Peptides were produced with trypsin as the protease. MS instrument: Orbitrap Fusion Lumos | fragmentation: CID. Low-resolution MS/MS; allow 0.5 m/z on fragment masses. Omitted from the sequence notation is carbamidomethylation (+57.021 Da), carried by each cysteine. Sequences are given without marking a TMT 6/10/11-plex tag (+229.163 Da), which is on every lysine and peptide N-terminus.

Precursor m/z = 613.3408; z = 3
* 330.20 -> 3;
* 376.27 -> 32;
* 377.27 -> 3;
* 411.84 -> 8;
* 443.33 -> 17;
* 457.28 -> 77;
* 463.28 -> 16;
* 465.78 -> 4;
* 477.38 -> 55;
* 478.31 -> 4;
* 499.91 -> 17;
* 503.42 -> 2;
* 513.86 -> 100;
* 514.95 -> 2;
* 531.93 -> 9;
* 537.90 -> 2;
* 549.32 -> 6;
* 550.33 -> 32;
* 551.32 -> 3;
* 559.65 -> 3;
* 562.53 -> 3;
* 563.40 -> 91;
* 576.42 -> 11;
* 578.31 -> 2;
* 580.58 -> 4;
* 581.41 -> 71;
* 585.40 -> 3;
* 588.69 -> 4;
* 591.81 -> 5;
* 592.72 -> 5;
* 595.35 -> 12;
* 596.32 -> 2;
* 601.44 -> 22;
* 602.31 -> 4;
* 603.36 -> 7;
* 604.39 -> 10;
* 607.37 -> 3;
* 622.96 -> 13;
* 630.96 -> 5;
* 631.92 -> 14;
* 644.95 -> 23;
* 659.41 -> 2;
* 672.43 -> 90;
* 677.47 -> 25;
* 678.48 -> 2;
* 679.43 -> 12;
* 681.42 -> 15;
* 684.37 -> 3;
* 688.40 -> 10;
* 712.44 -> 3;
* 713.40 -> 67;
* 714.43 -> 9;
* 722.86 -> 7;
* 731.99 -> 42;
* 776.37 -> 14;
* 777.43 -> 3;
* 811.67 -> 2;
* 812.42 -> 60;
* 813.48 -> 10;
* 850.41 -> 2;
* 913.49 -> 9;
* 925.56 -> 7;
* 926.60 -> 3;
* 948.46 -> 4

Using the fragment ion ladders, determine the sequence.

Precursor at m/z 613.3408 and 3+, hence neutral mass 1837.001 Da.

y series, C-terminal residue first, counted from water plus a proton (19.018):
y1 376.27: +357.25 = K(+229.16)
y2 463.28: +87.01 = S
y3 550.33: +87.05 = S
y4 713.40: +163.07 = Y
y5 812.42: +99.02 = V
y6 925.56: +113.14 = L/I
Remainder from the last y ion to MH+: 912.45 = a gap, left open

In the b series, reading runs from the N-terminus and begins at a proton (1.007):
b2 503.42: +502.41 = possibly C(+57.02) + L/I, or S + W, after taking off the terminal +229.16 (order not shown)
b4 776.37: +272.95 = possibly C(+57.02) + L/I, or S + W (order not shown)
b5 913.49: +137.12 = H

These singly charged ions give only part of the sequence: {502.41}{272.95}HLVYSSK. I and L are not distinguished.

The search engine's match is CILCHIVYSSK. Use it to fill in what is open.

502.41 = [TMT6plex]-C[Carbamidomethyl]I (calculated 502.278)
272.95 = LC[Carbamidomethyl] (calculated 273.115)
The whole peptide comes to 1837.000 Da, against 1837.001 measured.

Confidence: high, 99%
Peak labels: 513.86 b6²⁺ | 563.40 b7²⁺ | 457.28 b5²⁺ | 713.40 y4 | 812.42 y5 | 731.99 b10²⁺ | 376.27 y1 | 550.33 y3 | 644.95 b8²⁺ | 463.28 y2 | 776.37 b4 | 679.43 b9-H2O²⁺ | 813.48 y5 isotope | 688.40 b9²⁺ | 531.93 y7²⁺ | 913.49 b5 | 714.43 y4 isotope | 925.56 y6 | 377.27 y1 isotope | 551.32 y3 isotope | 777.43 b4 isotope | 926.60 y6 isotope | 503.42 b2